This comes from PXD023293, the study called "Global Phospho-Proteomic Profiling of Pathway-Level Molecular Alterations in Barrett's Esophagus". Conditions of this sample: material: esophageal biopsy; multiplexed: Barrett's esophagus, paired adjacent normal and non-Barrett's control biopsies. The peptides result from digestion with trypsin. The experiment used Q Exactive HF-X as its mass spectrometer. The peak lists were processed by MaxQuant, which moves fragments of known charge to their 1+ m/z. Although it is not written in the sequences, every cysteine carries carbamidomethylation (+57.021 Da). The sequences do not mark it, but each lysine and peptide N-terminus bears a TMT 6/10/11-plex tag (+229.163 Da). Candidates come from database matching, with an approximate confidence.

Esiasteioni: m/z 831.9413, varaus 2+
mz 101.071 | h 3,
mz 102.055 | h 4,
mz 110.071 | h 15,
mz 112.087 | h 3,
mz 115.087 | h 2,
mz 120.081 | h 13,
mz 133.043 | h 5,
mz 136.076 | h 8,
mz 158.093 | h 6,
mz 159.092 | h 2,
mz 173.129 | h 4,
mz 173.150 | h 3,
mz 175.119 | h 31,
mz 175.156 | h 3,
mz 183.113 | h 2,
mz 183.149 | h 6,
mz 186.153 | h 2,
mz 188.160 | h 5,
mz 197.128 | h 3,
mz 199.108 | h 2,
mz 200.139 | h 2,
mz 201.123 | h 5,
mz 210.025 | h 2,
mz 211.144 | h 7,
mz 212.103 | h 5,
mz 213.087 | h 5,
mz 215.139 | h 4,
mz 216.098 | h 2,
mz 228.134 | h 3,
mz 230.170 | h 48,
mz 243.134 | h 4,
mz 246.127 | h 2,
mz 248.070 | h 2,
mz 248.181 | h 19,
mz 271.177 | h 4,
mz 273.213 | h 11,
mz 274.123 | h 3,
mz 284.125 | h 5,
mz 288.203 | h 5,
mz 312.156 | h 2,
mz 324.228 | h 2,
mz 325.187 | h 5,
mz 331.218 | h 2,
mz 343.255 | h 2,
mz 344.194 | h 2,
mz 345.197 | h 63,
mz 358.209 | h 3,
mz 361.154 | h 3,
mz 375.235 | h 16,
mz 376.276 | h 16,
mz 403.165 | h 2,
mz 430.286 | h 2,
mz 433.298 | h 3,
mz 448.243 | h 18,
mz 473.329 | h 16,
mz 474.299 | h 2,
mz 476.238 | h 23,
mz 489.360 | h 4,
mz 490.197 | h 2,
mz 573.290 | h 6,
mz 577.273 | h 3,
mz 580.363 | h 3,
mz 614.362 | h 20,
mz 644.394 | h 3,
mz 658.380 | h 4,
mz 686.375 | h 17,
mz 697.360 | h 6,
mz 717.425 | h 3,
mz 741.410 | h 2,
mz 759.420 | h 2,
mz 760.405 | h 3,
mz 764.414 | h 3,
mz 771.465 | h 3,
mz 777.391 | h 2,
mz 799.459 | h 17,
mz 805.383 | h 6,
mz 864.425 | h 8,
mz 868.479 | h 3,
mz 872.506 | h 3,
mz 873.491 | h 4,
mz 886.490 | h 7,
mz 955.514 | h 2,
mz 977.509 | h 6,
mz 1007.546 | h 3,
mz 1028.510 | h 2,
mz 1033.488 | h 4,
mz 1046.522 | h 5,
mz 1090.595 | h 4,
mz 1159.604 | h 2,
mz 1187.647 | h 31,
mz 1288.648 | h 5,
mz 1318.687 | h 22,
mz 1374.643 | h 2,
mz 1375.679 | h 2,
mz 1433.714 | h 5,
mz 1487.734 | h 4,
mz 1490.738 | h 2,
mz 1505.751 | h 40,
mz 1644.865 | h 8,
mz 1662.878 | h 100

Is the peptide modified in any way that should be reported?
Nope.

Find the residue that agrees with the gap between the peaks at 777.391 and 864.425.
Gap: 87.034 | Match: serine (S) | Residue mass: 87.032

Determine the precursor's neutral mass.
(m/z − 1.00728) × 2 = 1661.868 Da.

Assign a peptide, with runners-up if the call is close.
1. DMPLLSCLESLR (0.99)

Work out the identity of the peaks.
175.119 is y1; 288.203 is y2; 375.235 is y3; 777.391 is y6; 864.425 is y7; 977.509 is y8; 1090.595 is y9; 1187.647 is y10; 1318.687 is y11; 345.197 is b1; 476.238 is b2; 573.290 is b3; 686.375 is b4; 799.459 is b5; 886.490 is b6; 1046.522 is b7; 1159.604 is b8; 1288.648 is b9; 1375.679 is b10; 158.093 is y1-NH3; 271.177 is y2-NH3; 358.209 is y3-NH3; 868.479 is b6-H2O; 1028.510 is b7-H2O; 448.243 is a2; 658.380 is a4; 771.465 is a5; 1662.878 is precursor; 324.228 is int(PLL); 361.154 is int(LSC); 403.165 is int(CLE); 490.197 is int(SCLE); 102.055 is immonium E; 112.087 is immonium R-NH3; 133.043 is immonium C(cam); 230.170 is cleaved tag

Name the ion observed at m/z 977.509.
The peak at m/z 977.509 is assigned to y8, which represents the last 8 residues (LSCLESLR), charge 1+.

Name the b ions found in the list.
b1, b2, b3, b4, b5, b6, b7, b8, b9 and b10.